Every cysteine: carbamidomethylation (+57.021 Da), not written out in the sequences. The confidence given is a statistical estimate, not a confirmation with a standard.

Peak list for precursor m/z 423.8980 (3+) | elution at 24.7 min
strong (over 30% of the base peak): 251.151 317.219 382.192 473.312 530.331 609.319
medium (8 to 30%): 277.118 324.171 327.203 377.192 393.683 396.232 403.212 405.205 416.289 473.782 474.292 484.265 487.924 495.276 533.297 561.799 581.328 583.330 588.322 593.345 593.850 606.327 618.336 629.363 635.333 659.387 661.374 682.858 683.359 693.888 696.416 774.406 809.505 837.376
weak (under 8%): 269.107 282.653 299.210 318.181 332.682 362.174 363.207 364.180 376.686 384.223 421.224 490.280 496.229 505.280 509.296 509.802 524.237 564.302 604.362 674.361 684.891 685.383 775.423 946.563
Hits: {"LHMLNMGGVIGK": "99%"}
Mods: none
Formula: C55H96N16O14S2
Calculated monoisotopic mass: 1268.6733 Da
Precursor mass error: -0.9 ppm
Share of listed intensity explained: 51%
Bond coverage: 8 of 11
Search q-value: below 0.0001
Protein's organism: Myxococcus xanthus
Observed mass: 1268.672 Da
Fragment matches:
- b2, 251.151
- internal-HM, 269.107
- y3-H2O, 299.210
- y3, 317.219
- internal-GGVI, 327.203
- b6-NH3++, 362.174
- b3-H2O, 364.180
- b3, 382.192
- y4, 416.289
- y5, 473.312
- b4, 495.276
- y6, 530.331
- a5, 581.328
- b5, 609.319
- y7, 661.374
- y8, 775.423
- b8-NH3, 837.376

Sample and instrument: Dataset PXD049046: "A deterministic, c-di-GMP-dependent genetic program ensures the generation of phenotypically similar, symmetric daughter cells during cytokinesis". The origin of the sample is Myxococcus xanthus. The sample was digested using trypsin. Which instrument and fragmentation? Orbitrap Exploris 480 and HCD.